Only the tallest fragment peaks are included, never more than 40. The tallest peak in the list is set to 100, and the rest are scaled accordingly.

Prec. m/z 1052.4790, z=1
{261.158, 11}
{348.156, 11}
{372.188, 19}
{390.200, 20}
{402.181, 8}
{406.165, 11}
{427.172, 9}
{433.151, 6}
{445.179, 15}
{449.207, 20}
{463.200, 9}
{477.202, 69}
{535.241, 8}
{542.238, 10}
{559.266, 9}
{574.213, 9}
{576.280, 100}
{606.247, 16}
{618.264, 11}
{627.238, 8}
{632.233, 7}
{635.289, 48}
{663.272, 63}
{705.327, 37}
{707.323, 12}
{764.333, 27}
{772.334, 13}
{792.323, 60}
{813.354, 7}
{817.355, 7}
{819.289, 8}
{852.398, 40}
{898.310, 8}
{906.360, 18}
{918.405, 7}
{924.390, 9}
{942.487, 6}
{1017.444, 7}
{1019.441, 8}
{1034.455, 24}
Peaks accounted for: {"y2": 261.158, "y3": 390.200, "y4": 576.280, "y5": 705.327, "y6": 852.398, "b3": 348.156, "b4": 477.202, "b5": 663.272, "b6": 792.323, "b7": 906.360, "y3-H2O": 372.188, "y4-NH3": 559.266, "a4": 449.207, "a5": 635.289, "a6": 764.333, "parent-H2O": 1034.455, "internal EFE": 406.165, "internal EWE": 445.179, "internal FEW": 463.200}
Interpretation: AEFEWENK (confidence 99%)
Mods: none
Precursor mass error: +10.1 ppm
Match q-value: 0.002
Neutral mass: 1051.472 Da

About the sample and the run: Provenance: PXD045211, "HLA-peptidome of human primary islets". This sample is of Homo sapiens origin. The study asks how interferon-alpha changes the HLA class I peptide repertoire presented by pancreatic beta cells, relevant to type 1 diabetes. This dataset holds the validation arm: HLA-I-bound peptides eluted from untreated primary human islet preparations from two non-diabetic donors, each injected twice. Experimental condition: material: pancreatic islets; clinical group: non-diabetic donor; treatment: none (untreated); extract: HLA class I-bound peptides (W6/32 immunoprecipitation). The workflow contained no protease digestion step. Mass spectrometer used: timsTOF SCP.